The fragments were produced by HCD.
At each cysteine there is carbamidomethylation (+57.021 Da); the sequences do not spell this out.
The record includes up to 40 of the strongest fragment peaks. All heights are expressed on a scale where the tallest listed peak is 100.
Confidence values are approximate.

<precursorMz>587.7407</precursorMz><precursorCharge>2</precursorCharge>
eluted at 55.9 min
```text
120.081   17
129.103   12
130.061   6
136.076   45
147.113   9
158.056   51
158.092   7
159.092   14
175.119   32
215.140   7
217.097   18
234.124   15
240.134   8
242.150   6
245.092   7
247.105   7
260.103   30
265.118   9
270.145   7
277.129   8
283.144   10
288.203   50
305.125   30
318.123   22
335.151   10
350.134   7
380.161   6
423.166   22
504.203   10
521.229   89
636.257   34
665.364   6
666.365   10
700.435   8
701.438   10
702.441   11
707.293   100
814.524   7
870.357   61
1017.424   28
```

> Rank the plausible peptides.
(+43.01)-NFYADWCR (0.99)

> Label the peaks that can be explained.
120.08 [F immonium], 130.06 [a(1)], 136.08 [Y immonium], 158.06 [b(1)], 158.09 [y(1)-NH3], 159.09 [W immonium], 175.12 [y(1)], 277.13 [a(2)], 305.13 [b(2)], 318.12 [y(2)-NH3], 335.15 [y(2)], 350.13 [int. YAD], 504.20 [y(3)-NH3], 521.23 [y(3)], 636.26 [y(4)], 707.29 [y(5)], 870.36 [y(6)], 1017.42 [y(7)]

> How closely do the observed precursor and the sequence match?
Calculated m/z 587.7404 implies an error of +0.6 ppm.

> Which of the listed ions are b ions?
b1 and b2.

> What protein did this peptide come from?
Endoplasmic reticulum resident protein 44 (ERP44, Q9BS26), residues 52 to 59.